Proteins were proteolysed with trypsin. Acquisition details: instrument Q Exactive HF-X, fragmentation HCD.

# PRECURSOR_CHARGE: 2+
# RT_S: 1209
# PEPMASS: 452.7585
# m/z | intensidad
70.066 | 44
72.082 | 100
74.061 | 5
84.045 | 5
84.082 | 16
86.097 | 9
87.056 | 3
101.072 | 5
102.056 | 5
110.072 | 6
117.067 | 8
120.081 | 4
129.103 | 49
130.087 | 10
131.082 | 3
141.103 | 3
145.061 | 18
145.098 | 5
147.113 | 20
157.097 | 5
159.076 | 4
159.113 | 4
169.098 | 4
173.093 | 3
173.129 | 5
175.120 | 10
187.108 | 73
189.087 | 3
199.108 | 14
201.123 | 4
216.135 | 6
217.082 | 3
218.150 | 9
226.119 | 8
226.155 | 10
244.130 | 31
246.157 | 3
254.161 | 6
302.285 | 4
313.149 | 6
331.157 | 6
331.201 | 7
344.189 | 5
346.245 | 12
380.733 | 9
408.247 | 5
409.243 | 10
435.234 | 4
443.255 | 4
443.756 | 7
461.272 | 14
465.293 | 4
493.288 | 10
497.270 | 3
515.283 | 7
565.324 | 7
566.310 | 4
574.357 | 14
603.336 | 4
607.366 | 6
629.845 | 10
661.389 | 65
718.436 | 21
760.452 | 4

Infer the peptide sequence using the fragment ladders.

The neutral mass calculated from the precursor m/z 452.7585 and charge 2+ is 903.502 Da.

y ladder (C-terminus first), start = water + proton (19.018):
y1 147.113: +128.095 = K
y2 218.150: +71.037 = A
y3 346.245: +128.095 = K
y4 461.272: +115.027 = D
y5 574.357: +113.085 = L/I
y6 661.389: +87.032 = S
y7 760.452: +99.063 = V
The whole peptide (MH+) lies 144.06 above the last y ion, matching a gap that fits G + S (order open)

Start at 1.007 (a proton) and follow the b series from the N-terminus:
b2 145.061: +144.054 = a gap that fits G + S (order open)
b3 244.130: +99.069 = V

These steps get as far as (144.054 Da)VSLDKAK, leaving the gaps open. Mass does not tell L from I, so L stands for either.

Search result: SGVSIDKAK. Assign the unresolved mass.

144.054 = SG (calculated 144.053)
Its calculated mass is 903.503 Da, and the precursor gives 903.502.

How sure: near certain, 99%
Peak labels: 147.113 = y1, 218.150 = y2, 346.245 = y3, 461.272 = y4, 574.357 = y5, 661.389 = y6, 331.201 = y6++, 760.452 = y7, 380.733 = y7++, 409.243 = y8++, 145.061 = b2, 244.130 = b3, 344.189 = b7++, 129.103 = y1-H2O, 130.087 = y1-NH3, 201.123 = y2-NH3, 226.119 = b3-H2O, 313.149 = b4-H2O, 117.067 = a2, 216.135 = a3, 443.756 = p-H2O++, 157.097 = internal GV, 159.113 = internal VS-CO, 169.098 = internal VS-H2O, 187.108 = internal VS, 72.082 = immonium V, 84.082 = immonium K-NH3, 86.097 = immonium L/I